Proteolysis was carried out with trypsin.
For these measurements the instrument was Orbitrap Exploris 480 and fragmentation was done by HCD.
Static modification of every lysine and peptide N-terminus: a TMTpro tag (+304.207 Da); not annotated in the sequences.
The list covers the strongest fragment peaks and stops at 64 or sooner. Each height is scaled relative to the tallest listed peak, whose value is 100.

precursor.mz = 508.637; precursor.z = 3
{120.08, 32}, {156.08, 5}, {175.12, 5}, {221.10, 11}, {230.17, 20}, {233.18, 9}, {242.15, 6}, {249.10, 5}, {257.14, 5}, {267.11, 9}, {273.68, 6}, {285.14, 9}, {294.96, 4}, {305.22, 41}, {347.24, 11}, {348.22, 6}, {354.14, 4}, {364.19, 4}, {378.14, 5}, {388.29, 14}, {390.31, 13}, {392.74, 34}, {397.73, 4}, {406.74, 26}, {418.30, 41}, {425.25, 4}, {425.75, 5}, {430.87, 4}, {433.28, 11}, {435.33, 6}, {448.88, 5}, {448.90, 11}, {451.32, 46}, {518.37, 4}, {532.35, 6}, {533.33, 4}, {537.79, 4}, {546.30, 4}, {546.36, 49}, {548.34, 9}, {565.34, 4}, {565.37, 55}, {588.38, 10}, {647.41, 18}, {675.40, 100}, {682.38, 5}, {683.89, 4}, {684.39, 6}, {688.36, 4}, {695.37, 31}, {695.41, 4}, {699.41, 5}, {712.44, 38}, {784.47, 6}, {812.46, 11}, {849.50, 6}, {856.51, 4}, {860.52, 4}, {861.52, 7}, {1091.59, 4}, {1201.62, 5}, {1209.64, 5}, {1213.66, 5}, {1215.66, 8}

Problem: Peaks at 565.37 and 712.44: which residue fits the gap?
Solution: The peaks are 147.07 apart, matching phenylalanine (F) with residue mass 147.07.

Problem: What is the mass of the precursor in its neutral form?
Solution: Mass (neutral) 1522.889 Da, computed as (m/z − 1.00728) × 3.

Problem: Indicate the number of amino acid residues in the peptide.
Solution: Peptide length = 7 residues.

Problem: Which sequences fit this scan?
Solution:
#1 IQEHFNK | near certain

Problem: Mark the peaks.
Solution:
120.08 → Imm-F
249.10 → int(EH-H2O)
257.14 → int(HF-CO)
267.11 → int(EH)
285.14 → int(HF)
305.22 → intact tag
390.31 → a1
397.73 → b4-H2O++
406.74 → b4++
418.30 → b1
425.25 → y4++
451.32 → y1
518.37 → a2
546.36 → b2
548.34 → y2-NH3
565.37 → y2
647.41 → a3
675.40 → b3
695.41 → y3-NH3
712.44 → y3
784.47 → a4
812.46 → b4
849.50 → y4

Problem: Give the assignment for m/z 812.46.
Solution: The signal at m/z 812.46 corresponds to b4, namely the first 4 residues (IQEH), charge 1+.